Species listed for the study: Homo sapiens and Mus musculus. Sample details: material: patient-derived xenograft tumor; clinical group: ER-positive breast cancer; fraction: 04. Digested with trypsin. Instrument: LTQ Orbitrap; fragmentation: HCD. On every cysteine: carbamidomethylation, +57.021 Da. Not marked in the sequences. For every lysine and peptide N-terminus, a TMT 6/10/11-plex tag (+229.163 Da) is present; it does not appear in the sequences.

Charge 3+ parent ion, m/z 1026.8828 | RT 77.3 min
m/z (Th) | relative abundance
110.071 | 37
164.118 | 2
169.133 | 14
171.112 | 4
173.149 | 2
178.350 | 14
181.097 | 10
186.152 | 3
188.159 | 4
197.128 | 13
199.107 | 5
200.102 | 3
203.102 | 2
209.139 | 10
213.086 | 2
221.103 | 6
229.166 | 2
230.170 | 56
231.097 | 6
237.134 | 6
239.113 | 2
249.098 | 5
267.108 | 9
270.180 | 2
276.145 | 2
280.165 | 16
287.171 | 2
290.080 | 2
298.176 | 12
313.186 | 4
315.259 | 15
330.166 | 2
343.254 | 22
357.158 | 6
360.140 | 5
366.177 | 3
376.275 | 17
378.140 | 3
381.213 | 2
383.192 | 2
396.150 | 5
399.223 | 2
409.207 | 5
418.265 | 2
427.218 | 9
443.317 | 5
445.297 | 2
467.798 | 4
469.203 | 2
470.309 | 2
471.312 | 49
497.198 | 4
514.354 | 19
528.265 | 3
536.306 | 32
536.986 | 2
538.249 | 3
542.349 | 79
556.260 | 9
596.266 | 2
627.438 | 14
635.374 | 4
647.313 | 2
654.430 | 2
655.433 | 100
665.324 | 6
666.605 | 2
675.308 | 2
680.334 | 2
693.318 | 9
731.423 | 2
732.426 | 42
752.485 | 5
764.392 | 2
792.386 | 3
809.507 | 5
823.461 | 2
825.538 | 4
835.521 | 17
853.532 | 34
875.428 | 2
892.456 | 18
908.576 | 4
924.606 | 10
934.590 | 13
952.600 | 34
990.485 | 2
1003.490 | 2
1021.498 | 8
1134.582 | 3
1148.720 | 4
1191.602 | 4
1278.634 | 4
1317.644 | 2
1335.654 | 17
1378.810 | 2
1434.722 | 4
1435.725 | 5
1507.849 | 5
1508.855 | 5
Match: IQALPTVPVTEEHVGSGLECPVCK
How sure: confident
Molecular formula: C129[13C]8H226N32[15N]2O41S2
Matched intensity: 89%
Backbone bonds with an ion: 21 of 23
Order not fixed by the main ion series: P8-V9, T10-E11
Annotation: 376.28 y1 | 536.31 y2 | 635.37 y3 | 732.43 y4 | 892.46 y5 | 1021.50 y6 | 1134.58 y7 | 1191.60 y8 | 1278.63 y9 | 1335.65 y10 | 1434.72 y11 | 343.25 b1 | 471.31 b2 | 542.35 b3 | 655.43 b4 | 752.49 b5 | 853.53 b6 | 952.60 b7 | 1148.72 b9 | 1378.81 b11 | 1507.85 b12 | 875.43 y5-NH3 | 1003.49 y6-H2O | 1317.64 y10-H2O | 835.52 b6-H2O | 934.59 b7-H2O | 315.26 a1 | 443.32 a2 | 514.35 a3 | 627.44 a4 | 825.54 a6 | 924.61 a7 | 169.13 internal-VP-CO | 171.11 internal-GL | 181.10 internal-PT-H2O | 197.13 internal-VP | 199.11 internal-PT | 200.10 internal-QA | 203.10 internal-TE-CO | 209.14 internal-HV-CO | 213.09 internal-TE-H2O | 231.10 internal-TE | 237.13 internal-HV | 239.11 internal-EH-CO | 249.10 internal-EH-H2O | 267.11 internal-EH | 280.17 internal-PTV-H2O | 290.08 internal-EC | 298.18 internal-PTV | 313.19 internal-QAL | 330.17 internal-VTE | 357.16 internal-CPV | 360.14 internal-TEE | 366.18 internal-EHV | 378.14 internal-EEH-H2O | 396.15 internal-EEH | 427.22 internal-PVTE | 497.20 internal-TEEH | 556.26 internal-PVTEE | 693.32 internal-PVTEEH | 110.07 immonium H | 230.17 whole tag | 1435.73 y11 M+1 | 1508.86 b12 M+1